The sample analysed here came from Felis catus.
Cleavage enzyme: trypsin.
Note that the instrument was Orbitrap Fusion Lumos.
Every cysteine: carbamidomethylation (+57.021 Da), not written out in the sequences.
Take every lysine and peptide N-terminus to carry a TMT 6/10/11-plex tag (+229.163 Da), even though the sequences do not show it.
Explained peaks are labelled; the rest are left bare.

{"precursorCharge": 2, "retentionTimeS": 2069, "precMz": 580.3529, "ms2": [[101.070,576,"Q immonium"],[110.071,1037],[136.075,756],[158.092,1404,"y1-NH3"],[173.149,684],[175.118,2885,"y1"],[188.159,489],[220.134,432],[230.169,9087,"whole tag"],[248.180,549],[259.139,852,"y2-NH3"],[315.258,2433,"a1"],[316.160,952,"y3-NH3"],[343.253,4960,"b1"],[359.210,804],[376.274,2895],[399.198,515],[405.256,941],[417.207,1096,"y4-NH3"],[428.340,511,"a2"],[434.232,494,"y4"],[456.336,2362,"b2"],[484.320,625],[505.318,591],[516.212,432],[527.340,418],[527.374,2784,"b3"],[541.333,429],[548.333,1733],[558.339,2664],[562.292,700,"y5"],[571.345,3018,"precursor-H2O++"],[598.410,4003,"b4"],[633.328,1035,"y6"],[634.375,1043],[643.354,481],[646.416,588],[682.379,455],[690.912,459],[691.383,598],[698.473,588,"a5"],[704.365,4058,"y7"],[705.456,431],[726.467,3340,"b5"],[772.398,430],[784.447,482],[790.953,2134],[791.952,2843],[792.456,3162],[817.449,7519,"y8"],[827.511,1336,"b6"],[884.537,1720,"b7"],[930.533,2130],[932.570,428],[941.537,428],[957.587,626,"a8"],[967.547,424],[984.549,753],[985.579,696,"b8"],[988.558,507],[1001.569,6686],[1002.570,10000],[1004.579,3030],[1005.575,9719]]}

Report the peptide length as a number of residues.
It contains 9 residues.

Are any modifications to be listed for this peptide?
No, nothing to report.

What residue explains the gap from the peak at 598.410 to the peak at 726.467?
gap=128.057; residue=glutamine (Q); residue mass=128.059

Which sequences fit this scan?
* LIAAQTGTR 0.99